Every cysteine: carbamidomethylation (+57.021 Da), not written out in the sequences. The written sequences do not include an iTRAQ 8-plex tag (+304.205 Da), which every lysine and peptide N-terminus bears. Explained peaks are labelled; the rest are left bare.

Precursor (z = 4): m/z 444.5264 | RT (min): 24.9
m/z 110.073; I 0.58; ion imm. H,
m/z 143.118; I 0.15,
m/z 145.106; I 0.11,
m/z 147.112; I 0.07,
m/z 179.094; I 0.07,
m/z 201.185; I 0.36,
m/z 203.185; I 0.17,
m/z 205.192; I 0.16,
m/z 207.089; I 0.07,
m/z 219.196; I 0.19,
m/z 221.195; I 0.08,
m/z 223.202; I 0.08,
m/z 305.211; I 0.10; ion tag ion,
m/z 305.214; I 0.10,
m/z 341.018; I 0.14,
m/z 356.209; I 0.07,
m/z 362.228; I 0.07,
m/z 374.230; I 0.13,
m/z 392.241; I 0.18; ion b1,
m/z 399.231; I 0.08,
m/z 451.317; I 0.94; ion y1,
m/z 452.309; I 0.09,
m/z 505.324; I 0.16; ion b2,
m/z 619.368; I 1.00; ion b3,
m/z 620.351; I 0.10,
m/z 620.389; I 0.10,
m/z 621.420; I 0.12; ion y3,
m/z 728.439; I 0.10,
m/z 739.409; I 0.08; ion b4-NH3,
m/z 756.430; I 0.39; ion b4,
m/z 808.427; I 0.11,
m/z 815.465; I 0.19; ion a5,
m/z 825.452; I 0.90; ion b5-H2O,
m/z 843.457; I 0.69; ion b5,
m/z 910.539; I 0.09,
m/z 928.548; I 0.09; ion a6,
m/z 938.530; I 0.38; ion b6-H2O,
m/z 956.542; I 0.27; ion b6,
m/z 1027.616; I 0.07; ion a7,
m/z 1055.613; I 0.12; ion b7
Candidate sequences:
1. SINHSLVVGLK (almost certain)
Calculated monoisotopic mass: 1774.0926 Da
Share of listed intensity explained: 70%
Organism: Felis catus
Measured neutral mass: 1774.076 Da

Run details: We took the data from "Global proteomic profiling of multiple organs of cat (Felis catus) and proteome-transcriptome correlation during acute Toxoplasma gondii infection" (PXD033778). Sampled organism(s): Felis catus. Digestion enzyme: trypsin. Instrument for these spectra: TripleTOF 5600.